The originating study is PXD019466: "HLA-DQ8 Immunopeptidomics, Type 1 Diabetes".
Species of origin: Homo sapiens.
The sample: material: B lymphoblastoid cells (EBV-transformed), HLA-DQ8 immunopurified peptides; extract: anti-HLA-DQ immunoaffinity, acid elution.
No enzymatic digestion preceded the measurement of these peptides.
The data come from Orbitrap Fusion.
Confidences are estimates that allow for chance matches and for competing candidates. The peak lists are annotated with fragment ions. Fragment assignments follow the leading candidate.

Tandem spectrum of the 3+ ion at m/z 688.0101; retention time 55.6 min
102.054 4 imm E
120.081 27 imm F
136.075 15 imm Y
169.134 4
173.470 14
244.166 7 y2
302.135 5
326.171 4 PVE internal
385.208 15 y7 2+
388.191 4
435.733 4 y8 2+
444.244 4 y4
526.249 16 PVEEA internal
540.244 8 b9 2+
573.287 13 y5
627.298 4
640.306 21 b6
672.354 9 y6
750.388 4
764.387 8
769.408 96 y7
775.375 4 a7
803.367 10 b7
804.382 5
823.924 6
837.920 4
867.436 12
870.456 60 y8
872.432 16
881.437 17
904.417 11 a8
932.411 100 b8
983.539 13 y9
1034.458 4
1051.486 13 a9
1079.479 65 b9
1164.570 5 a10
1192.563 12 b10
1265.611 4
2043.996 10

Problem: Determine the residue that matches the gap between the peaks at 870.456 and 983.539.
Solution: Here the gap is 113.083, a match for leucine or isoleucine (L/I) with its residue mass of 113.084.

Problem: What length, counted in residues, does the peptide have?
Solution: 18 amino acid residues.

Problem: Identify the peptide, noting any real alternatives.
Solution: GPRAEEYEFLTPVEEAPK
Confidence: confident, 99%
Runners-up: -

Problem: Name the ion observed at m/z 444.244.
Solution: Peak at m/z 444.244, assigned y4: the last 4 residues (EAPK), charge 1+.